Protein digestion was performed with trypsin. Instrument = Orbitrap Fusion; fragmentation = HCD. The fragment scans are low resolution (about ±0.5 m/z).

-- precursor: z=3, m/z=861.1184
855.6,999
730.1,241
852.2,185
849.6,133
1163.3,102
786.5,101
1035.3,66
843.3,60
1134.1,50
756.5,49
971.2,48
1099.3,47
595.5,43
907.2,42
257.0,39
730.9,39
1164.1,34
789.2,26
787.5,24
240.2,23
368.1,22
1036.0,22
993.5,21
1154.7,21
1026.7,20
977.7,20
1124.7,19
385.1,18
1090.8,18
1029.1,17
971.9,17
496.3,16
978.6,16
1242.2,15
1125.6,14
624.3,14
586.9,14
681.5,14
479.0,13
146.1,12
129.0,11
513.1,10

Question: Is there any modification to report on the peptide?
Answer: No reportable modification.

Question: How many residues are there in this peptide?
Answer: 21 residues in total.

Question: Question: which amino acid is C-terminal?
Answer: Arginine [R].

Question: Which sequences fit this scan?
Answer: QQQQQQQILPGDRKPLYHYGR
Probability: 99%

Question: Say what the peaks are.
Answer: 595.5 -> y9++, 786.5 -> y13++, 843.3 -> y14++, 907.2 -> y15++, 971.2 -> y16++, 1035.3 -> y17++, 1099.3 -> y18++, 1163.3 -> y19++, 257.0 -> b2, 240.2 -> b2-NH3, 368.1 -> b3-NH3, 993.5 -> b8-NH3, 730.1 -> y12++ or b18+++, 855.6 -> parent-H2O+++